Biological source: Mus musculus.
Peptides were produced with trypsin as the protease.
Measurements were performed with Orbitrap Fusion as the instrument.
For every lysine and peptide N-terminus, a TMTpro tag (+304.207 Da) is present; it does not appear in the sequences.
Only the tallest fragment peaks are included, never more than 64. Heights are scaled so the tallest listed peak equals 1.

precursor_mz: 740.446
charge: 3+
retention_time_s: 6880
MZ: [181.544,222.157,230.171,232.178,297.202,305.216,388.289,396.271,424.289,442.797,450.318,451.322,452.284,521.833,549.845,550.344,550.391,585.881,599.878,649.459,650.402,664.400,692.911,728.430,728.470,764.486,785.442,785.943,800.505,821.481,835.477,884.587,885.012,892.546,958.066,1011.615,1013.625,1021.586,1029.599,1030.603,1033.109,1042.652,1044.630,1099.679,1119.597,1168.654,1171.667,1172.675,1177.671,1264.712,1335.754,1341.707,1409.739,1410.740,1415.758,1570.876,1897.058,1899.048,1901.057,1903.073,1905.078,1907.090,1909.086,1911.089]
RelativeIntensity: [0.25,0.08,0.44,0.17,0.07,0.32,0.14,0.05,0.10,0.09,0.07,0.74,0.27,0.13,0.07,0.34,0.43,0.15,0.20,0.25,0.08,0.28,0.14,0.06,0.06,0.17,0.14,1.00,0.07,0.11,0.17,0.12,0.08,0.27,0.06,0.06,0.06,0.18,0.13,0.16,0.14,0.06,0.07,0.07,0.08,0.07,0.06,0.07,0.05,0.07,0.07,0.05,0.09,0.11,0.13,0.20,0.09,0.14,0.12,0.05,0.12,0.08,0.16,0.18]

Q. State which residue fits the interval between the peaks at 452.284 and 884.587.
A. The match is lysine (K) with a TMTpro tag: gap 432.303, residue mass 432.302.

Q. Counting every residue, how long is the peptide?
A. Its length is 13 residues.

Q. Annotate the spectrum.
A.
451.322,y1 +K
550.391,y2 +V
649.459,y3 +V
764.486,y4 +D
892.546,y6 +GA
1021.586,y7 +E
1177.671,y9 +GV
1264.712,y10 +S
1335.754,y11 +A
452.284,b1 +F
884.587,b2 +K
442.797,b2^2
1042.652,b4 +AS
521.833,b4^2
1099.679,b5 +G
550.344,b5^2
599.878,b6^2 +V
664.400,b7^2 +E
692.911,b8^2 +G
728.430,b9^2 +A
1570.876,b10 +D
785.943,b10^2
835.477,b11^2 +V
885.012,b12^2 +V
424.289,a1
305.216,tag ion

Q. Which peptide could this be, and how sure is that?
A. FKASGVEGADVVK
Conf.: 0.99

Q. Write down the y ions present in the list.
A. y1, y2, y3, y4, y6, y7, y9, y10 and y11.

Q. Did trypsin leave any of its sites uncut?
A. Uncut after K2; total 1.